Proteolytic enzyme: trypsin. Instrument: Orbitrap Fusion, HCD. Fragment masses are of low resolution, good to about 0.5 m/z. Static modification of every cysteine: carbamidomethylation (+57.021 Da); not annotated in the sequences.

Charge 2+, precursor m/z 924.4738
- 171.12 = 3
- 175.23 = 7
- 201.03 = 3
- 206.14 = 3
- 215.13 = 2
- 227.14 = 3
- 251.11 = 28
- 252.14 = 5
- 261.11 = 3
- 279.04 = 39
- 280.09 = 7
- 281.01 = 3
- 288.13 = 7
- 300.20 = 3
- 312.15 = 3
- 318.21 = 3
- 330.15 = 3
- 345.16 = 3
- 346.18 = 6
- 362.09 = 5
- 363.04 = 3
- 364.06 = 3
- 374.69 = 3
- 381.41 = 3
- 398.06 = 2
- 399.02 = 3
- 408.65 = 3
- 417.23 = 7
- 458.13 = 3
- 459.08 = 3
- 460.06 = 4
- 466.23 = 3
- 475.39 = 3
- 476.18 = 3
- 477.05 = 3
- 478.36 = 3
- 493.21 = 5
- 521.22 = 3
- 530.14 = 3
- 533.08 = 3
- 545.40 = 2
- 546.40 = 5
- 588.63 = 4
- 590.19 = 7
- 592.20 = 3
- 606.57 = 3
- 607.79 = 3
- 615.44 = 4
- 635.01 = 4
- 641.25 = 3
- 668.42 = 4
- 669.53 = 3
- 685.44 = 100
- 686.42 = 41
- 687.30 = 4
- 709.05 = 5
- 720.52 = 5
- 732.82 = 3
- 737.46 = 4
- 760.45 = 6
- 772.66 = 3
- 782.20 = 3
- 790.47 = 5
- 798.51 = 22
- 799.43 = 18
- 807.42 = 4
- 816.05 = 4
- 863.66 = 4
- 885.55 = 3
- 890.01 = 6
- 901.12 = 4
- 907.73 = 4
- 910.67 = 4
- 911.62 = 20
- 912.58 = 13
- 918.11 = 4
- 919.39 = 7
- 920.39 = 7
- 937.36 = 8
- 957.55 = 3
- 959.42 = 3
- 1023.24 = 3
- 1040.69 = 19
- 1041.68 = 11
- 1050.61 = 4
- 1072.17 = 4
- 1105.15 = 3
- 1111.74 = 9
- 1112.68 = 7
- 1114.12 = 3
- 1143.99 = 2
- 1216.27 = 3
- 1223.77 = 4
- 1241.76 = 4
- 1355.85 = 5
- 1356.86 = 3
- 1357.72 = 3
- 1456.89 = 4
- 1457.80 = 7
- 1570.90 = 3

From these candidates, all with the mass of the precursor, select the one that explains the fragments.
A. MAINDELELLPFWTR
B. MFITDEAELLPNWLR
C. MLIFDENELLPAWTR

Which one? B, MFITDEAELLPNWLR. Matching the b and y ions to the spectrum gives 2 for A, 17 for B and 5 for C.

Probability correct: 0.99
Assigned peaks: y1 at 175.23, a2 at 251.11, b2-H2O at 261.11, b2 at 279.04, y2 at 288.13, b4-H2O at 475.39, b4 at 493.21, b5-H2O at 590.19, y5-NH3 at 668.42, y5 at 685.44, y5 isotope at 686.42, b6 at 737.46, b7-H2O at 790.47, y6 at 798.51, y7 at 911.62, y7 isotope at 912.58, b8-H2O at 919.39, b8 at 937.36, y8 at 1040.69, y8 isotope at 1041.68, b9 at 1050.61, y9 at 1111.74, y9 isotope at 1112.68, y10-NH3 at 1223.77, y11 at 1355.85, b12-NH3 at 1357.72, y12 at 1456.89